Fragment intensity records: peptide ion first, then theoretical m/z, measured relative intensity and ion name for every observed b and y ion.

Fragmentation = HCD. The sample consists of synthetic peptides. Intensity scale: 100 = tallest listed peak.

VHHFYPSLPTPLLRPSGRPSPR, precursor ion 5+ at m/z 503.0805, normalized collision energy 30
175.1190	2	y1
237.1346	3	b2
342.6663	3	b5^2
374.1935	8	b3
391.1927	2	b6^2
427.2356	2	y8^2
434.7086	2	b7^2
444.9335	22	y12^3
456.2565	3	y4
478.6160	8	y13^3
491.2507	1	b8^2
510.9669	100	y14^3
521.2619	9	b4
548.6616	10	y15^3
577.6723	11	y16^3
610.0233	13	y17^3
666.8966	12	y12^2
684.3253	12	b5
717.4204	3	y13^2
765.9468	11	y14^2
822.4888	1	y15^2
866.0048	1	y16^2
868.4100	4	b7
981.4941	1	b8

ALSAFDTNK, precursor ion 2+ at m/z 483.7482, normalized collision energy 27
147.1128	1	y1
185.1284	33	b2
261.1557	3	y2
272.1605	6	b3
312.6530	2	y5^2
343.1976	1	b4
348.1716	1	y6^2
362.2034	6	y3
391.6876	3	y7^2
448.2296	2	y8^2
477.2303	8	y4
490.2660	1	b5
605.2930	1	b6
624.2988	23	y5
695.3359	15	y6
782.3679	100	y7
820.3835	1	b8
895.4520	1	y8

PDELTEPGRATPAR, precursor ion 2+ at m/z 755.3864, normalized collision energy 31
175.1190	20	y1
213.0870	6	b2
342.1296	14	b3
343.2088	4	y3
413.2381	27	y8^2
444.2565	3	y4
455.2137	7	b4
477.7594	3	y9^2
515.2936	3	y5
528.2833	2	y10^2
556.2613	3	b5
584.8253	17	y11^2
649.3466	100	y12^2
685.3039	7	b6
706.8600	6	y13^2
825.4689	11	y8
1055.5592	3	y10
1167.5641	3	b11
1335.6539	9	b13

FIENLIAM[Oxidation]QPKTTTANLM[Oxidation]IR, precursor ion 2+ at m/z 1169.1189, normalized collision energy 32
175.1190	25	y1
261.1598	17	b2
390.2024	14	b3
504.2453	47	b4
617.3293	71	b5
730.4134	16	b6
733.4025	8	y6
768.8973	8	y13^2
801.4505	10	b7
804.4158	14	y14^2
834.4502	12	y7
860.9579	9	y15^2
935.4979	17	y8
948.4859	7	b8
974.5214	11	y17^2
1036.5455	26	y9
1039.0426	10	y18^2
1261.6932	100	y11
1389.7518	21	y12
1536.7872	11	y13
1607.8243	27	y14
1720.9084	10	y15

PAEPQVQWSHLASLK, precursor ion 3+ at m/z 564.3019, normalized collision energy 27
147.1128	7	y1
169.0972	27	b2
260.1969	2	y2
298.1397	37	b3
334.7081	2	y6^2
347.2289	3	y3
378.2242	3	y7^2
395.1925	1	b4
418.2660	5	y4
471.2638	5	y8^2
523.2511	13	b5
531.3501	5	y5
535.2931	5	y9^2
580.7778	4	b10^2
584.8273	6	y10^2
622.3195	9	b6
637.3198	3	b11^2
648.8566	3	y11^2
668.4090	9	y6
672.8384	4	b12^2
697.3830	100	y12^2
716.3544	5	b13^2
750.3781	9	b7
755.4410	16	y7
761.9042	19	y13^2
772.8964	1	b14^2
797.4229	22	y14^2
941.5203	19	y8
1023.4894	1	b9
1069.5789	9	y9
1168.6473	6	y10
1393.7587	1	y12

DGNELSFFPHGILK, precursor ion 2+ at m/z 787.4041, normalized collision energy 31
147.1128	27	y1
173.0557	8	b2
260.1969	18	y2
287.0986	33	b3
416.1412	58	b4
430.3024	14	y4
529.2253	9	b5
567.3613	9	y5
616.2573	6	b6
644.3585	6	y11^2
664.4141	73	y6
811.4825	39	y7
958.5509	40	y8
1045.5829	100	y9
1158.6670	35	y10

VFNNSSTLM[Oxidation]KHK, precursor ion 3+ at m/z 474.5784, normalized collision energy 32
147.1128	30	y1
247.1441	33	b2
284.1717	45	y2
361.1870	2	b3
387.2206	2	y6^2
412.2667	13	y3
430.7366	7	y7^2
474.2526	27	y8^2
475.2299	2	b4
531.2740	38	y9^2
559.3021	22	y4
562.2620	15	b5
588.2955	100	y10^2
661.8297	87	y11^2
672.3862	18	y5
773.4338	25	y6
860.4658	41	y7
947.4979	39	y8
1061.5408	16	y9

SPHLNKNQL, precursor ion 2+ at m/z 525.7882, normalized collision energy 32
132.1019	2	y1
185.0921	10	b2
260.1605	6	y2
322.1510	20	b3
374.2034	4	y3
396.2116	4	b7^2
433.7458	100	y7^2
435.2350	7	b4
460.2408	7	b8^2
482.2722	12	y8^2
502.2984	5	y4
549.2780	8	b5
616.3413	20	y5
677.3729	5	b6
729.4254	20	y6
791.4158	3	b7
866.4843	15	y7

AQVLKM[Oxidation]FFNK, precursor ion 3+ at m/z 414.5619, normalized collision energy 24
131.0815	1	y2^2
147.1128	8	y1
200.1030	46	b2
261.1557	8	y2
278.1499	1	y4^2
299.1714	6	b3
344.1965	1	b6^2
351.6676	1	y5^2
408.2242	6	y3
412.2554	1	b4
415.7151	24	y6^2
472.2571	42	y7^2
491.2650	1	b8^2
521.7913	100	y8^2
540.3504	1	b5
555.2925	10	y4
585.8206	11	y9^2
687.3858	1	b6
702.3279	13	y5
830.4229	15	y6
834.4542	1	b7
943.5070	3	y7